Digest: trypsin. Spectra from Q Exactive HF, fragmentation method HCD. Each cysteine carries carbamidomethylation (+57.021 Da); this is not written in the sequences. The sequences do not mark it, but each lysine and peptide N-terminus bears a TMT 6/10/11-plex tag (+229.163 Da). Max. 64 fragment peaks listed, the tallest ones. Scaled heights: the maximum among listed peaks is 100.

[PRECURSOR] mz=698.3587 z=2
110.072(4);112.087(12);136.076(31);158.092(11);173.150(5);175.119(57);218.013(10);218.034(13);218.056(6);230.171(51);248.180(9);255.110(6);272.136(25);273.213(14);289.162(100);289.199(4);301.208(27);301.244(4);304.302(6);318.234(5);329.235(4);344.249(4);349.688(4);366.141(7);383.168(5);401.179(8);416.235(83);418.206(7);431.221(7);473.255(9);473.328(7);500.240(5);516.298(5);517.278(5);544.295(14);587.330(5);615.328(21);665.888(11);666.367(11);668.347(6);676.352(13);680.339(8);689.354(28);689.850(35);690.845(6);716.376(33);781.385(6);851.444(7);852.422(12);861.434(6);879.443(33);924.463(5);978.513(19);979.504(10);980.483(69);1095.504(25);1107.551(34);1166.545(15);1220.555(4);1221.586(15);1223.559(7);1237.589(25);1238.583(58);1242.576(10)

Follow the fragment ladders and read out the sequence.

In neutral form, the 2+ precursor at m/z 698.3587 has a mass of 1394.703 Da.

Series: y; read from: C-terminus; start: water plus a proton (19.018):
y1 175.119: +156.101 = R
y2 289.162: +114.043 = N
y3 418.206: +129.044 = E
y4 517.278: +99.072 = V
y5 680.339: +163.061 = Y
y6 781.385: +101.046 = T
y7 852.422: +71.037 = A
y? 980.483: +128.061 = a mass that would fit Q, or A + G
y? 1095.504: +115.021 = D
Step from the final y ion to the whole peptide (MH+): 300.21 = A with the terminal +229.16

The b ladder begins at 1.007 (a proton) and is read from the N-terminus:
b1 301.208: +300.201 = A with the terminal +229.16
b2 416.235: +115.027 = D
b3 473.255: +57.020 = G
b4 544.295: +71.040 = A
b5 615.328: +71.033 = A
b6 716.376: +101.048 = T
b7 879.443: +163.067 = Y
b8 978.513: +99.070 = V
b9 1107.551: +129.038 = E
b10 1221.586: +114.035 = N
(MH+ - H2O) less the final b ion: 156.11 = R

Assigned peptide ADGAATYVENR, theoretical mass 1394.699 Da.

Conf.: 99%
Fragment assignments:
- y1, 175.119
- y2, 289.162
- y3, 418.206
- y4, 517.278
- y5, 680.339
- y6, 781.385
- y7, 852.422
- y9, 980.483
- y10, 1095.504
- b1, 301.208
- b2, 416.235
- b3, 473.255
- b4, 544.295
- b5, 615.328
- b6, 716.376
- b7, 879.443
- b8, 978.513
- b9, 1107.551
- b10, 1221.586
- y1-NH3, 158.092
- y2-NH3, 272.136
- y3-NH3, 401.179
- y4-NH3, 500.240
- b7-H2O, 861.434
- a1, 273.213
- a4, 516.298
- a7, 851.444
- precursor-H2O^2, 689.354
- precursor-NH3^2, 689.850
- imm(R-NH3), 112.087
- imm(Y), 136.076
- tag ion, 230.171